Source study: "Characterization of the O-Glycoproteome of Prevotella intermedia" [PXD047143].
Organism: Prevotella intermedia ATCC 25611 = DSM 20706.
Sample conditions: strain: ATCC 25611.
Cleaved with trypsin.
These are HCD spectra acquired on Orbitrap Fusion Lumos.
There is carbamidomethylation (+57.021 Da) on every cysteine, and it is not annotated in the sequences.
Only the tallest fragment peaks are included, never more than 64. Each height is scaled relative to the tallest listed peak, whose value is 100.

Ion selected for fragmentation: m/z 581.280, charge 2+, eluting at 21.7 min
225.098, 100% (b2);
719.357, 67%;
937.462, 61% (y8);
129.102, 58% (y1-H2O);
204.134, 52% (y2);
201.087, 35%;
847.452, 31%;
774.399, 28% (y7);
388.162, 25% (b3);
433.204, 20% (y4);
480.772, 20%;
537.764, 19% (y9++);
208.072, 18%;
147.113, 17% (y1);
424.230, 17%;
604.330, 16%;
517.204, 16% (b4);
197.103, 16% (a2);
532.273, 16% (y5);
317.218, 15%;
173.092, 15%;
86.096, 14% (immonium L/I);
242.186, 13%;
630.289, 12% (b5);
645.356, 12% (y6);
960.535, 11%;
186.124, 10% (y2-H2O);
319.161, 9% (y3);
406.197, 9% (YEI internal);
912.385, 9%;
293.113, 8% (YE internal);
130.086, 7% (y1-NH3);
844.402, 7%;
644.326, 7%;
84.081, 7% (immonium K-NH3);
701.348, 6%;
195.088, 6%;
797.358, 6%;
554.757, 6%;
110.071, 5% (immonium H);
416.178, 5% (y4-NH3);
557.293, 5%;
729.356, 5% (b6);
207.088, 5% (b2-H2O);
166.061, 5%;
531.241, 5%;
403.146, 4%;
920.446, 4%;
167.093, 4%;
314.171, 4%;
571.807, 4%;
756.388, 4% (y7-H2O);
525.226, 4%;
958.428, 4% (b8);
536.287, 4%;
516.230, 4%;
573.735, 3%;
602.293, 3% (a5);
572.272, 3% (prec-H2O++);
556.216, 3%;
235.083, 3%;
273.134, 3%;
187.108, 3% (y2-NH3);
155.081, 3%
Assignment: SHYEIVNDGK
Match confidence: 0.99
Modifications: none | Elemental formula: C50H76N14O18 | Monoisotopic mass: 1160.5462 Da | Share of listed intensity explained: 60% | Bond coverage: 9 of 9 | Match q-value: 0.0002 | From protein: Dephospho-CoA kinase (coaE, A0A2M8M7W3) | Location: 162-171 | Species: Prevotella intermedia | Stretches of unproven order: none